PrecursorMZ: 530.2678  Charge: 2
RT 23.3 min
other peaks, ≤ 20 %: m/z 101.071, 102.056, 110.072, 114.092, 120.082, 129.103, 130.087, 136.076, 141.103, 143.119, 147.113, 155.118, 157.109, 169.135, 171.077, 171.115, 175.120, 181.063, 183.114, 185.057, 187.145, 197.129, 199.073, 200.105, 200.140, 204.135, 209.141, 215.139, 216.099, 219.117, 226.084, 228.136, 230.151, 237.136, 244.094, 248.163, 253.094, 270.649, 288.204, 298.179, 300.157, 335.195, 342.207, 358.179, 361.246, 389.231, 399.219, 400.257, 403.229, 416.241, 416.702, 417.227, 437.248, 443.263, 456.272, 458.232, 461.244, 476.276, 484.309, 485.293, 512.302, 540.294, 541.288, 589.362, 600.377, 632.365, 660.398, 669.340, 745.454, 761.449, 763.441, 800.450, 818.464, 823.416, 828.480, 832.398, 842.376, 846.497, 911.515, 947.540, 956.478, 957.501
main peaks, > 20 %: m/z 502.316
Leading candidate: NIYEHDLR 90%
PTMs: none; Formula: C46H70N14O15; Precursor error: +6.2 ppm; Share of listed intensity explained: 21%; Cleavages seen: 6 of 7; Source protein: Protein MSS51, mitochondrial (MSS51, P32335); Residues: 129-136; Taxon: Saccharomyces cerevisiae; Specificity: one end was not made by the enzyme; Order not fixed by the main ion series: N1-I2
Peak annotations:
- 102.056: imm(E)
- 110.072: imm(H)
- 136.076: imm(Y)
- 157.109: y1-H2O
- 175.120: y1
- 200.140: a2
- 228.136: b2
- 270.649: y4²⁺
- 288.204: y2
- 403.229: y3
- 416.702: y6²⁺
- 540.294: y4
- 669.340: y5
- 832.398: y6

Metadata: The sample analysed here came from Saccharomyces cerevisiae. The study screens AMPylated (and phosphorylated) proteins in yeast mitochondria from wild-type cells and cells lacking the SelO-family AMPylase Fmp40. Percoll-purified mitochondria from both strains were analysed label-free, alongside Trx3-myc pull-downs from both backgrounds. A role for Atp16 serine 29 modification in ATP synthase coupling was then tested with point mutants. The sample: material: mitochondria; genotype: wild type; method: Orbitrap Exploris 480, DDA positive mode. The proteins were cleaved with trypsin. The spectra were recorded with HCD fragmentation.